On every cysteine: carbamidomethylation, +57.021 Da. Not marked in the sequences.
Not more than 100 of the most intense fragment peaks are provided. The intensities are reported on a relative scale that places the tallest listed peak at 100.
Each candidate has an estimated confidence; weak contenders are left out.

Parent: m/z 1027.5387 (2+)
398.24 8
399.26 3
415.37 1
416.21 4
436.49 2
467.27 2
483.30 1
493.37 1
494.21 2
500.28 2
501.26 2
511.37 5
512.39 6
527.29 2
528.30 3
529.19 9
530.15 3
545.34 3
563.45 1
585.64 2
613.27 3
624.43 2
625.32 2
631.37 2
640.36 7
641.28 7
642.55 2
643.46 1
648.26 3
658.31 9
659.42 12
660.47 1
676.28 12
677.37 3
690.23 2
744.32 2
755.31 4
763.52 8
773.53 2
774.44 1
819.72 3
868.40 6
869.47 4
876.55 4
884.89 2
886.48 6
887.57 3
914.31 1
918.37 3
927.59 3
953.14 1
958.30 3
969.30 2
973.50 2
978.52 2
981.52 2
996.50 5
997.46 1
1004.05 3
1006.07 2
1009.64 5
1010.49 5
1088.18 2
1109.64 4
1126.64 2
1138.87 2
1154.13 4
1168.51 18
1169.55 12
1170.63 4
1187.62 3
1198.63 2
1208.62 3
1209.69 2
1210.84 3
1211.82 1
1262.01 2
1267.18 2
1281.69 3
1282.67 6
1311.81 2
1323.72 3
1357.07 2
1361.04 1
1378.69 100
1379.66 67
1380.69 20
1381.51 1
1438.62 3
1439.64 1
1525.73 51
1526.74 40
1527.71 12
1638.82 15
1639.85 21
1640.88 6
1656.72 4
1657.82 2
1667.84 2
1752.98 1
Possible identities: {"NSTIIFPLPIDVM[+15.9949]ATFMK": "low", "NSTIIFPLPIDVMATFM[+15.9949]K": "low"}
Neutral mass: 2053.063 Da
Peak annotations (top candidate):
| m/z | ion |
|---|---|
| 744.32 | y6 |
| 958.30 | y8 |
| 1168.51 | y10 |
| 1281.69 | y11 |
| 641.28 | y11(2+) |
| 1378.69 | y12 |
| 1525.73 | y13 |
| 763.52 | y13(2+) |
| 1638.82 | y14 |
| 876.55 | y15(2+) |
| 416.21 | b4 |
| 529.19 | b5 |
| 676.28 | b6 |
| 886.48 | b8 |
| 398.24 | b4-H2O |
| 511.37 | b5-H2O |
| 658.31 | b6-H2O |
| 659.42 | b6-NH3 |
| 755.31 | b7-H2O |
| 868.40 | b8-H2O |
| 501.26 | a5 |
| 648.26 | a6 |
| 1282.67 | a12 |
| 530.15 | b5 13C |
| 660.47 | b6-NH3 13C |
| 677.37 | b6 13C |
| 887.57 | b8 13C |
| 1169.55 | y10 13C |
| 1379.66 | y12 13C |
| 1526.74 | y13 13C |

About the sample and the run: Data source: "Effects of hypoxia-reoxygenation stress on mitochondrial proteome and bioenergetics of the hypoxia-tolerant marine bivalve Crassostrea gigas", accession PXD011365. The specimen is from Magallana gigas. Peptides were generated by digestion with trypsin. Fragments were measured at unit resolution, so match them within 0.5 m/z.